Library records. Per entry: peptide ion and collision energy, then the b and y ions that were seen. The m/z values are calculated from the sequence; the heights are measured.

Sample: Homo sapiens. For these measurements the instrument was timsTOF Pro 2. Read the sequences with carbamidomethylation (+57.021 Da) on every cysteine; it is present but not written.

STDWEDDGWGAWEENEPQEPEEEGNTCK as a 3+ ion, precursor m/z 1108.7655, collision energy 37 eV
490.193(37) b4
532.222(100) y9(2+)
579.255(37) y5
619.236(28) b5
709.299(34) y12(2+)
734.263(12) b6
773.820(34) y13(2+)
849.290(5) b7
895.363(38) y15(2+)
959.884(46) y16(2+)
1063.436(32) y9
1088.442(36) y18(2+)
1092.391(20) b9
1116.953(25) y19(2+)
1149.412(4) b10
1192.479(28) y10
1220.449(13) b11
1238.503(35) y21(2+)
1320.537(20) y11
1406.528(43) b12
1417.590(37) y12
1664.614(25) b14

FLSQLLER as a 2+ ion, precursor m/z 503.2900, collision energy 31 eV
261.160(10) b2
348.192(14) b3
417.246(19) y3
530.330(27) y4
589.334(11) b5
658.388(21) y5
745.420(100) y6
858.504(10) y7

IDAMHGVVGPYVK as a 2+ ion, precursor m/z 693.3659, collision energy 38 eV
229.118(13) b2
246.181(13) y2
300.155(53) b3
409.245(24) y3
431.196(21) b4
506.297(18) y4
563.319(16) y5
568.255(37) b5
625.276(57) b6
662.387(60) y6
724.345(60) b7
761.456(22) y7
818.477(100) y8
823.413(33) b8
880.435(63) b9
955.536(40) y9
977.487(9) b10
1086.576(11) y10
1140.551(16) b11
1157.614(14) y11
1239.619(17) b12

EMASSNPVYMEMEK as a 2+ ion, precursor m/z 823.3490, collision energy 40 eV
332.127(100) b3
407.196(71) y3
536.238(88) y4
667.279(71) y5
830.342(45) y6
979.419(60) b9
1026.464(50) y8
1227.538(21) y10
1385.608(36) y12

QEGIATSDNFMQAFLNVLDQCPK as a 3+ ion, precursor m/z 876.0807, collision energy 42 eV
404.196(52) y3
428.214(61) b4
499.251(52) b5
532.255(56) y4
600.299(84) b6
647.282(55) y5
760.366(100) y6
802.358(35) b8
859.434(49) y7
916.401(71) b9
973.477(40) y8
1063.469(56) b10
1064.495(46) y18(2+)
1086.561(60) y9
1194.510(70) b11
1233.630(51) y10
1304.667(7) y11

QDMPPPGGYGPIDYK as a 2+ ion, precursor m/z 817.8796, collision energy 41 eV
310.176(39) y2
375.133(50) b3
425.203(59) y3
635.340(66) y5
692.361(45) y6
855.425(96) y7
912.446(22) y8
969.468(20) y9
1066.520(51) y10
1163.573(100) y11
1260.626(59) y12

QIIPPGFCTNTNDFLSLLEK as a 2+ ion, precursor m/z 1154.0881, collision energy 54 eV
242.150(100) b2
355.234(64) b3
389.239(21) y3
452.287(31) b4
502.324(24) y4
589.356(54) y5
702.440(36) y6
753.429(34) b7
849.508(17) y7
913.460(19) b8
1078.578(28) y9
1229.598(12) b11
1394.716(6) y12

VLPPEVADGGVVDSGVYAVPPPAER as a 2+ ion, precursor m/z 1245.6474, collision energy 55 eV
569.304(32) y5
635.376(5) b6
666.357(100) y6
706.413(91) b7
765.425(38) y7
878.462(35) b9
999.526(43) y9
1155.616(38) y11
1612.833(52) y16

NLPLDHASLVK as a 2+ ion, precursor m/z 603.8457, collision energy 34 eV
246.181(43) y2
446.297(51) y4
517.334(4) y5
654.393(50) y6
761.394(35) b7
769.420(39) y7
848.426(8) b8
882.504(38) y8
961.510(22) b9
979.557(100) y9